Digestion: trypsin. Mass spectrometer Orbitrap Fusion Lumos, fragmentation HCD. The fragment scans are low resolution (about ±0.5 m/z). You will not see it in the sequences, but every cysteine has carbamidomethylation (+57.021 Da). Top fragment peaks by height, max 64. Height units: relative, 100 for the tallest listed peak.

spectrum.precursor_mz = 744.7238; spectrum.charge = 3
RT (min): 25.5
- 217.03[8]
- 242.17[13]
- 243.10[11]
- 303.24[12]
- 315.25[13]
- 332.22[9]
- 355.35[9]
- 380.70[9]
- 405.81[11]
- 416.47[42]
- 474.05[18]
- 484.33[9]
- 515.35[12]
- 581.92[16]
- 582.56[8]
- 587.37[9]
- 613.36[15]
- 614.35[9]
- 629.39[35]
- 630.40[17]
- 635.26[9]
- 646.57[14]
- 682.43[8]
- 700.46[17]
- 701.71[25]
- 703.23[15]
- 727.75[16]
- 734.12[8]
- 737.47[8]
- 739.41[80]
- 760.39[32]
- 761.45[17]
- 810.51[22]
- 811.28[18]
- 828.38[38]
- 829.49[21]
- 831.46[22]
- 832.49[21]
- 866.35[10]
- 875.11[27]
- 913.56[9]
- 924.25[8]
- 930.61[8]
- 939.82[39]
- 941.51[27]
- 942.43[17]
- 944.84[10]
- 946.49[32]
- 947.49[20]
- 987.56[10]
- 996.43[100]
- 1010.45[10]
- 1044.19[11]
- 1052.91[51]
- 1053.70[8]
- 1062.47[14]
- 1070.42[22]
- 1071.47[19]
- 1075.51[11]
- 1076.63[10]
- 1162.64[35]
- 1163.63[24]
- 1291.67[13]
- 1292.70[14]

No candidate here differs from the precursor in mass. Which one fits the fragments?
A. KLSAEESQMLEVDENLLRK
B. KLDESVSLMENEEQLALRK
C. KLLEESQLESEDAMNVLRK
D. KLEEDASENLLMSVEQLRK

Chosen: C (KLLEESQLESEDAMNVLRK).

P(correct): 0.99
Peak assignments:
y17^2+: 996.43
y18^2+: 1052.91
y3 or y7^2+: 416.47
y16^2+: 939.82
b7: 828.38
y5: 629.39
y10: 1162.64
y8: 946.49
y6: 760.39
y15^2+: 875.11
b8: 941.51
y10 M+1: 1163.63
y7: 831.46
b9: 1070.42
y14^2+ or b7-H2O: 810.51
b7 M+1: 829.49
y8 M+1: 947.49
y5 M+1: 630.40
b8 M+1: 942.43
b6: 700.46
y6 M+1: 761.45
y10^2+: 581.92
b5: 613.36
y11^2+: 646.57
y11: 1291.67
b2: 242.17
y5^2+: 315.25
y2: 303.24
y4: 515.35
y9: 1075.51
b4: 484.33
y6^2+: 380.70
b3: 355.35
a8: 913.56
y16-H2O^2+: 930.61
b6-H2O: 682.43